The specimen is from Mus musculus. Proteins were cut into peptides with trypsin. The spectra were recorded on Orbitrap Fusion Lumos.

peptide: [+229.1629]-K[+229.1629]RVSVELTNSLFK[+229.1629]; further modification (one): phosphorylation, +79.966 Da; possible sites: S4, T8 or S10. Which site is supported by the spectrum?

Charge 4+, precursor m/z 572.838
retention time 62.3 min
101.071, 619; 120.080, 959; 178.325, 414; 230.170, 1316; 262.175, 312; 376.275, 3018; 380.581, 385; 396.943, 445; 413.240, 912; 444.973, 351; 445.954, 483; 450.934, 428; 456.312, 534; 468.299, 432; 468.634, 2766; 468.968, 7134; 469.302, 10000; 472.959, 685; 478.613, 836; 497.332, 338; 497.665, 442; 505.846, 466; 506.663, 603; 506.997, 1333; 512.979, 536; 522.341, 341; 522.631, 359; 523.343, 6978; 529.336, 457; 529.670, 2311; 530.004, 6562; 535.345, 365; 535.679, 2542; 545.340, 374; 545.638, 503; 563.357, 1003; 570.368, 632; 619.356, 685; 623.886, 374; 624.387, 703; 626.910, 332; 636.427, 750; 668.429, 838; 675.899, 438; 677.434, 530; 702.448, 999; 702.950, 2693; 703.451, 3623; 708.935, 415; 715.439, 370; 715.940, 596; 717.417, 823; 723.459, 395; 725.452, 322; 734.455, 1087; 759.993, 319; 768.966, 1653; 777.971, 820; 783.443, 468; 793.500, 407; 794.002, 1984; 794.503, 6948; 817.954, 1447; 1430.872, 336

Ion evidence (b6+++ at 413.240, b6++ at 619.356 and b7++ at 675.899) fits S4, not T8. There is a fit between b6+++ at 413.240, b6++ at 619.356 and b9++ at 783.443 and S4, and none between b6+++ at 413.240, b6++ at 619.356 and b9++ at 783.443 and S10. Answer: S4 ([+229.1629]-K[+229.1629]RVS[+79.9663]VELTNSLFK[+229.1629]).

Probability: 99%
Assignments:
120.080 F immonium
230.170 tag ion
262.175 y2++
376.275 y1+
413.240 b6+++
450.934 b7+++
456.312 b4-H3PO4++
505.846 b5-H3PO4++
522.631 b9+++
523.343 y2+
570.368 b6-H3PO4++
619.356 b6++
626.910 b7-H3PO4++
636.427 y3+
675.899 b7++
677.434 b8-H3PO4++
717.417 b8-H2O++
723.459 y4+
734.455 b9-H3PO4++
777.971 b10-H3PO4++
783.443 b9++
817.954 b10-H2O++